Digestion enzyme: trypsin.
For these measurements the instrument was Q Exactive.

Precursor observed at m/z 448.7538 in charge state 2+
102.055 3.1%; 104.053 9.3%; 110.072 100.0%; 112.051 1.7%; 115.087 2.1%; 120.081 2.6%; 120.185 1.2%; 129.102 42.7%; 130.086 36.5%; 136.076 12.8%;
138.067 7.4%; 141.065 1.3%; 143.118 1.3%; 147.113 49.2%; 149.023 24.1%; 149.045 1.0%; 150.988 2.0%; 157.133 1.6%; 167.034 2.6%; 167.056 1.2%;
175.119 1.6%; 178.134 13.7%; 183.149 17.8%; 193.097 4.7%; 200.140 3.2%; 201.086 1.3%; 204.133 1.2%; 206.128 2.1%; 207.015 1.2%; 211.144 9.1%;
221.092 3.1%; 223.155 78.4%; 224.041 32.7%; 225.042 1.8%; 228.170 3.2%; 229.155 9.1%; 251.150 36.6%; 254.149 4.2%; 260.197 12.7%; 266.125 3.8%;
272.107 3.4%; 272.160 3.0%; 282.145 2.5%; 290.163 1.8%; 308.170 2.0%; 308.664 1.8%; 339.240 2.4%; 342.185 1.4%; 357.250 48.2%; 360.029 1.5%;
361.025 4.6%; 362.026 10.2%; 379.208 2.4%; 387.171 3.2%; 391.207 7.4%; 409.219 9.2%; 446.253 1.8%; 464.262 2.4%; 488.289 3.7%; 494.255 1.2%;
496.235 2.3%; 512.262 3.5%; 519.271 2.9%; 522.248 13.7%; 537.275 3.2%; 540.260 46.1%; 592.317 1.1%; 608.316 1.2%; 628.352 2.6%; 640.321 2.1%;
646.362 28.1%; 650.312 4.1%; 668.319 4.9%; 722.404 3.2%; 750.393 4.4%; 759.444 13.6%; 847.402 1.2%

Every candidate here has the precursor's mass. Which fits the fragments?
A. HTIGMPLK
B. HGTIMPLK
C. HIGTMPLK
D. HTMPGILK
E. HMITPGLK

C, i.e. HIGTMPLK. The counts of b and y ions that match are 8 for A, 8 for B, 11 for C, 4 for D and 4 for E.

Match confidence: 0.99
Matched peaks: 104.05 is immonium M; 110.07 is immonium H; 129.10 is y1-H2O; 130.09 is y1-NH3; 147.11 is y1; 183.15 is int. PL-CO; 211.14 is int. PL; 223.16 is a2; 251.15 is b2; 254.15 is int. IGT-H2O; 260.20 is y2; 272.16 is int. IGT; 290.16 is b3-H2O; 308.17 is b3; 339.24 is y3-H2O; 342.19 is int. MPL; 357.25 is y3; 387.17 is int. GTMP; 391.21 is b4-H2O; 409.22 is b4; 488.29 is y4; 512.26 is a5; 522.25 is b5-H2O; 540.26 is b5; 628.35 is y6-H2O; 646.36 is y6; 722.40 is a7; 750.39 is b7; 759.44 is y7